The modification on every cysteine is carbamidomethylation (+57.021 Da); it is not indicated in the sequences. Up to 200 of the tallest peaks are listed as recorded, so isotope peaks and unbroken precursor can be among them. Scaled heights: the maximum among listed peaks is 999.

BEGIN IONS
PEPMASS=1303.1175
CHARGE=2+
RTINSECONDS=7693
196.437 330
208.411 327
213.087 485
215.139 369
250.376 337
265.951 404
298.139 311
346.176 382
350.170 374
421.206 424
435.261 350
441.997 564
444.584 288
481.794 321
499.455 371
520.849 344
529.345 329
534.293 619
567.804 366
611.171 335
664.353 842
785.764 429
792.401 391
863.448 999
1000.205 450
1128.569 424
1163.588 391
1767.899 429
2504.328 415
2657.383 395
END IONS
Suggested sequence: LSYVALDFEQEM(+15.99)QTAAQSSTLEK, possible
Measured neutral mass: 2604.220 Da
Peak assignments:
664.353 → y6
863.448 → y8
1163.588 → y11
534.293 → b5
346.176 → b3-H2O
350.170 → internal SYV
421.206 → internal SYVA

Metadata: The origin of the sample is Sparus aurata. Conditions of this sample: material: skin mucus; treatment: hypoxia. For digestion, trypsin was used. Data were collected on Q Exactive.